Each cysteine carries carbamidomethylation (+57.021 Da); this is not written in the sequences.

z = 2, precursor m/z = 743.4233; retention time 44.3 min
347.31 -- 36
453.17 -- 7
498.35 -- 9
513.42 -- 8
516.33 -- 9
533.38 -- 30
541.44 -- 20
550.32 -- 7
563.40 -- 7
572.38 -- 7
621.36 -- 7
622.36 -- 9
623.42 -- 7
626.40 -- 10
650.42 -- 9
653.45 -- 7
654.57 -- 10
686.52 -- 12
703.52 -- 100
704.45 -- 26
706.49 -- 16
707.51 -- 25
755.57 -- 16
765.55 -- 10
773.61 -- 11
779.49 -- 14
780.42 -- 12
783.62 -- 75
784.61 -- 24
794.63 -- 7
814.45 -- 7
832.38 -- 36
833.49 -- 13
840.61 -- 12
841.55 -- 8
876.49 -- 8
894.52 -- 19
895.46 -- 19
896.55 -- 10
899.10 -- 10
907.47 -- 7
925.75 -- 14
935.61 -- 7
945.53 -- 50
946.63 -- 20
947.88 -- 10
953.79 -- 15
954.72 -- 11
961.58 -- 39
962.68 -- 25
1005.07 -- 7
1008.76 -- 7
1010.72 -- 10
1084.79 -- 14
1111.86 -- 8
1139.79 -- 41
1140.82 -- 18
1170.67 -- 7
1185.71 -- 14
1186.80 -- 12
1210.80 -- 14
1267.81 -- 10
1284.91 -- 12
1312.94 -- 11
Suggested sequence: LAVTRLEGIGEATR
Posterior probability: 99%
Molecular formula: C63H112N20O21
Calculated mass: 1484.8311 Da
Precursor mass error: +0.6 ppm
Bonds covered: 8 of 13
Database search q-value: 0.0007
Neutral mass: 1484.832 Da
Order taken from the database: L1-R5, T13-R14
Peaks accounted for: 347.31 = y3, 513.42 = a5, 516.33 = y5-NH3, 533.38 = y5, 541.44 = b5, 654.57 = b6, 703.52 = y7, 704.45 = y7 13C, 755.57 = a7, 765.55 = b7-H2O, 783.62 = b7, 784.61 = b7 13C, 814.45 = y8-H2O, 832.38 = y8, 833.49 = y8 13C, 840.61 = b8, 841.55 = b8 13C, 935.61 = b9-H2O, 945.53 = y9, 946.63 = y9 13C, 953.79 = b9, 954.72 = b9 13C, 1010.72 = b10, 1139.79 = b11, 1140.82 = b11 13C, 1185.71 = y11-NH3, 1186.80 = y11-NH3 13C, 1210.80 = b12

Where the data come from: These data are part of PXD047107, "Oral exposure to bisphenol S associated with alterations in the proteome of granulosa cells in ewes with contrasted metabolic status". The sample was taken from Ovis aries. Sample conditions: strain: Ile-de-France; material: granulosa cells from preovulatory follicles; fraction: gel band 3. Proteolytic enzyme: trypsin. For these measurements the instrument was LTQ Orbitrap Velos. Expect fragment mass errors of up to 0.5 m/z.